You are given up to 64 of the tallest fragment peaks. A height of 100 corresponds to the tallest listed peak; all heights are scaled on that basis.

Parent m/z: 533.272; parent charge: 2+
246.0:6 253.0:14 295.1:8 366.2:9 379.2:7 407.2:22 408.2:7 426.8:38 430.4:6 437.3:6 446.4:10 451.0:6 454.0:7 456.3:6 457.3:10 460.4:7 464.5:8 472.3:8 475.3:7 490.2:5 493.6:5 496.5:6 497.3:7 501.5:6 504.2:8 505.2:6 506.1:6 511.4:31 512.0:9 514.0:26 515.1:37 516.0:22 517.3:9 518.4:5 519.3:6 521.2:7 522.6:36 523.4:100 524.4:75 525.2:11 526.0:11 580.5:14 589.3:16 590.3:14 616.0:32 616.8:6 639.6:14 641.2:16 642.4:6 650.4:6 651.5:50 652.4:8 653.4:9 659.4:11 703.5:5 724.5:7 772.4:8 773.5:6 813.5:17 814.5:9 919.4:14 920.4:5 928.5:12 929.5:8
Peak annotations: 407.2 = y3 +IFK, 650.4 = y5 +KD, 813.5 = y6 +Y, 928.5 = y7 +D, 253.0 = b2 +HD, 659.4 = b5 +YKD, 772.4 = b6 +I, 919.4 = b7 +F, 641.2 = b5-18, 408.2 = y3 M+1, 814.5 = y6 M+1, 920.4 = b7 M+1, 929.5 = y7 M+1
Match: HDYKDIFK
Confidence in the match: confident
Chemical formula: C50H72N12O14
Monoisotopic mass: 1064.5291 Da
Stretches of unproven order: K4-D5

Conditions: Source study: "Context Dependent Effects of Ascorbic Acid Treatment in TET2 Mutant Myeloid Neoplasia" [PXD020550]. Derived from Homo sapiens. Peptides were produced with trypsin as the protease. Acquisition: CID on LTQ Orbitrap Elite. Fragment tolerance: 0.5 m/z.